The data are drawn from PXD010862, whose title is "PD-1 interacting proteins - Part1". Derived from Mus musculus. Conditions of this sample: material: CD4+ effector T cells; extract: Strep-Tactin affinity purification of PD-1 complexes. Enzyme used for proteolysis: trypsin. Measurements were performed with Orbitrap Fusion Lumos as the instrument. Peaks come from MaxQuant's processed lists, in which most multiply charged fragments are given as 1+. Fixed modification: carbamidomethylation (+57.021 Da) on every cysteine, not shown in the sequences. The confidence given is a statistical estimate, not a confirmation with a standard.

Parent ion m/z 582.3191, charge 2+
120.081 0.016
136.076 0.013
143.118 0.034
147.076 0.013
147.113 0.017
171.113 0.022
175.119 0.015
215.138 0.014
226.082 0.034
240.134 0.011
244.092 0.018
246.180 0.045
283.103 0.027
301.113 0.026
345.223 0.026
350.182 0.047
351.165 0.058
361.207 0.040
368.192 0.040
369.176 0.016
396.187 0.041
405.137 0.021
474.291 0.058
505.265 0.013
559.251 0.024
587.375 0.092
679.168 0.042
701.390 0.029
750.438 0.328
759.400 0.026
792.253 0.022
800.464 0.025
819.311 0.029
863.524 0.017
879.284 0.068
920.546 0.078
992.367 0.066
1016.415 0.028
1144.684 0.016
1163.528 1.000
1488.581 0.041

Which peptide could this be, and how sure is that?
ENGIYLIDVK
Probability: 99%

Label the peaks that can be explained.
136.076 = Y immonium; 147.113 = y1; 226.082 = b2-H2O; 244.092 = b2; 246.180 = y2; 283.103 = b3-H2O; 301.113 = b3; 361.207 = y3; 396.187 = b4-H2O; 474.291 = y4; 505.265 = internal YLID; 559.251 = b5-H2O; 587.375 = y5; 750.438 = y6; 863.524 = y7; 920.546 = y8

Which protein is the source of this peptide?
Filamin-A (Flna, Q8BTM8), residues 2396 to 2405.